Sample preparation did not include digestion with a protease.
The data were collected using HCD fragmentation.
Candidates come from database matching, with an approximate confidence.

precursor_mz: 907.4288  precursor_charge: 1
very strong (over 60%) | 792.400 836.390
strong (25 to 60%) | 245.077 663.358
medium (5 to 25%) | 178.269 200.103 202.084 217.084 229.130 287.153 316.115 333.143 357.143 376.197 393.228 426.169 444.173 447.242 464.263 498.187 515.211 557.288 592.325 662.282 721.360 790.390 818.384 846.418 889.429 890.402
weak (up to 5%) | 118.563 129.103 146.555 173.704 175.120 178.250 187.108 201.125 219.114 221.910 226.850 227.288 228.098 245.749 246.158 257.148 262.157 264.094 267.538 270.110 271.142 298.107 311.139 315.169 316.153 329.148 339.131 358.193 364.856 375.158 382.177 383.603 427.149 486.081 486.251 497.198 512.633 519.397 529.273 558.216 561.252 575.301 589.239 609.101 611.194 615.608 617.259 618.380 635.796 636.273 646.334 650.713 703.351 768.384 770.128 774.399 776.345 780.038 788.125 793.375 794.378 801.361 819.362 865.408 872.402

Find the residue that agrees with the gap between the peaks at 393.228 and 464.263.
Gap: 71.035 | Match: alanine (A) | Residue mass: 71.037

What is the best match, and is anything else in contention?
DEAQAFRA
Match probability: 99%
Runners-up: none

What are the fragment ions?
{"200.103": "int. AQ", "217.084": "a2", "219.114": "int. AF", "245.077": "b2", "246.158": "y2", "271.142": "int. AQA", "311.139": "int. EAQ-H2O", "316.115": "b3", "329.148": "int. EAQ", "393.228": "y3", "426.169": "b4-H2O", "427.149": "b4-NH3", "444.173": "b4", "447.242": "y4-NH3", "464.263": "y4", "497.198": "b5-H2O", "498.187": "b5-NH3", "515.211": "b5", "575.301": "y5-NH3", "592.325": "y5", "646.334": "y6-NH3", "662.282": "b6", "663.358": "y6", "774.399": "y7-H2O", "790.390": "a7", "792.400": "y7", "801.361": "b7-NH3", "818.384": "b7", "889.429": "p-H2O", "890.402": "p-NH3"}

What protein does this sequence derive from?
Actin nucleation-promoting factor WAS (WAS, P42768), residues 132 to 139.

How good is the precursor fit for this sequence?
theoretical_mz=907.4268; error=+2.2 ppm.

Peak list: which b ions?
b2, b3, b4, b5, b6 and b7.

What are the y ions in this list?
y2, y3, y4, y5, y6 and y7.